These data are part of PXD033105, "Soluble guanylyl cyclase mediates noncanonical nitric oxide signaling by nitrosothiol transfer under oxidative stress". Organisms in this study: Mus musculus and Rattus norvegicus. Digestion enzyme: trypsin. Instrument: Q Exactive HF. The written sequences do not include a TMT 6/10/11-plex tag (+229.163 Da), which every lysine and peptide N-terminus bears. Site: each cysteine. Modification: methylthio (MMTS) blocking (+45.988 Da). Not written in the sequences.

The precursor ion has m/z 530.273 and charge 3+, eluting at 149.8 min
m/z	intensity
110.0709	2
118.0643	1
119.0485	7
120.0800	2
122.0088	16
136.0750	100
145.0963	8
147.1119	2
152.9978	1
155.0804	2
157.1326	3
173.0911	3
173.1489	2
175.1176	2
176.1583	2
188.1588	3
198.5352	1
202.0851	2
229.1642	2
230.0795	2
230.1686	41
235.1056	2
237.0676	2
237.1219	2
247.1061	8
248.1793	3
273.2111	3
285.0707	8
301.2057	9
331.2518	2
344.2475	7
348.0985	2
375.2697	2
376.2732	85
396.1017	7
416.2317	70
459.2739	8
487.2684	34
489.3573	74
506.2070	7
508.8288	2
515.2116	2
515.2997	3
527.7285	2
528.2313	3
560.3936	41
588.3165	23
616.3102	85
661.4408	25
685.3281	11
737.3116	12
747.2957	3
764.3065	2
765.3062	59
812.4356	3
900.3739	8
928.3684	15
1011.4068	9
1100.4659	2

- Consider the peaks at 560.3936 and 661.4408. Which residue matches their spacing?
  Observed difference: 101.0472. Matching residue: threonine (T). Residue mass: 101.0477.

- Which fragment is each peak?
  376.27,y(1)
489.36,y(2)
560.39,y(3)
661.44,y(4)
301.21,b(1)
416.23,b(2)
487.27,b(3)
616.31,b(4)
765.31,b(5)
928.37,b(6)
747.30,b(5)-H2O
1011.41,b(7)-H2O
273.21,a(1)
459.27,a(3)
588.32,a(4)
737.31,a(5)
900.37,a(6)
145.10,internal TA-CO
155.08,internal TA-H2O
173.09,internal TA
136.08,imm(Y)
230.17,tag ion

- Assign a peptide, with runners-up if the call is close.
  ADAECYTALK - very high